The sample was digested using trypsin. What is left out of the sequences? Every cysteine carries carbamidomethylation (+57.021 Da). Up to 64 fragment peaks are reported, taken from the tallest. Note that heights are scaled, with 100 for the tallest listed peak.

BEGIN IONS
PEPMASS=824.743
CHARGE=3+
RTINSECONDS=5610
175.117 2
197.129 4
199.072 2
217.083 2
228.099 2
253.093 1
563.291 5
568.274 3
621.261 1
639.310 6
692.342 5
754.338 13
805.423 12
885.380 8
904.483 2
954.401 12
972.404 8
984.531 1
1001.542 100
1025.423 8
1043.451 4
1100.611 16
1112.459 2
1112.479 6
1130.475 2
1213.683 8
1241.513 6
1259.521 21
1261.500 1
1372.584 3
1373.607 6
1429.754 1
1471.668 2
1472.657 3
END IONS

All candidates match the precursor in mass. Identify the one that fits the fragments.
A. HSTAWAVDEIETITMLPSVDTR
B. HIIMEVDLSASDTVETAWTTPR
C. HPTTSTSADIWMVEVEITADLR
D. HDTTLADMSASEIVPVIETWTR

Option D. Match counts for b and y ions: 1 for A, 1 for B, 1 for C and 21 for D.

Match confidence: high
Identified fragments:
175.117 → y1
563.291 → y4
692.342 → y5
805.423 → y6
904.483 → y7
1001.542 → y8
1100.611 → y9
1213.683 → y10
1429.754 → y12
253.093 → b2
228.099 → b4 2+
568.274 → b5
639.310 → b6
754.338 → b7
885.380 → b8
972.404 → b9
1043.451 → b10
1130.475 → b11
1259.521 → b12
1372.584 → b13
1471.668 → b14
984.531 → y8-NH3
954.401 → b9-H2O
1025.423 → b10-H2O
1112.459 → b11-H2O
1241.513 → b12-H2O
621.261 → b12-H2O 2+
197.129 → int VP
199.072 → int DT-H2O
217.083 → int DT